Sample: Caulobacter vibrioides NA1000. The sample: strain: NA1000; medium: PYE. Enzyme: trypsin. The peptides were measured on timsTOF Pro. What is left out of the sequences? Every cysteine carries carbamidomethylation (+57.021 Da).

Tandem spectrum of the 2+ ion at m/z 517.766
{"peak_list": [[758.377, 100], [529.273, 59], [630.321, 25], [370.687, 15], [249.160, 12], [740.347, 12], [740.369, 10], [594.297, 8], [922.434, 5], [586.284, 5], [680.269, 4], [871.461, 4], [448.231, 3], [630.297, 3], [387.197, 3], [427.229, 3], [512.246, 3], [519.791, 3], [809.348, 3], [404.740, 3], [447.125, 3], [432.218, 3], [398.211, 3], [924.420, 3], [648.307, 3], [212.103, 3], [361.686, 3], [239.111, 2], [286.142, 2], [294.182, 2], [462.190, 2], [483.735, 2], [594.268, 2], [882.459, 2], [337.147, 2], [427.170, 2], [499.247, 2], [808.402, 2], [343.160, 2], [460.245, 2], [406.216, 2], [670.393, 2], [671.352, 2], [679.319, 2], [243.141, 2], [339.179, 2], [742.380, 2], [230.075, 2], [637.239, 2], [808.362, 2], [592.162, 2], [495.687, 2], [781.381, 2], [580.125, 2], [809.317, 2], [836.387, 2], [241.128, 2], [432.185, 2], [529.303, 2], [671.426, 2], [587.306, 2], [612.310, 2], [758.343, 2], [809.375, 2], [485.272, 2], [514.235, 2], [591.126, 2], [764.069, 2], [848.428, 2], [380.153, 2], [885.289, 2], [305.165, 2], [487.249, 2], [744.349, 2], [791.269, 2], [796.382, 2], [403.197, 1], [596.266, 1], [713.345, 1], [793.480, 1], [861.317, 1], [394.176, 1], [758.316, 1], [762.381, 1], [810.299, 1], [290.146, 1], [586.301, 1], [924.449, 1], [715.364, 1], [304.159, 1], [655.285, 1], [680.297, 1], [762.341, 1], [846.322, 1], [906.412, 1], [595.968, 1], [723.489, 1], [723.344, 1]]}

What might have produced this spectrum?
YIQTPQER
Conf.: 99%
Other contenders: nothing close

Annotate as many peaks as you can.
mz,ion
249.160,a2+
304.159,y2+
370.687,y6-H2O++
387.197,b3-H2O+
427.229,y7-H2O++
432.218,y3+
512.246,y4-NH3+
529.273,y4+
586.284,b5-NH3+
612.310,y5-H2O+
630.321,y5+
740.369,y6-H2O+
758.377,y6+
871.461,y7+

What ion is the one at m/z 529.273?
m/z 529.273 corresponds to y4+, i.e. the last 4 residues (PQER), charge 1+.

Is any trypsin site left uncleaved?
No, none.

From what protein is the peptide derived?
TonB-dependent receptor (CCNA_02910, A0A0H3CBS1), residues 305 to 312.

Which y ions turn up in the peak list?
y2, y3, y4, y5, y6 and y7.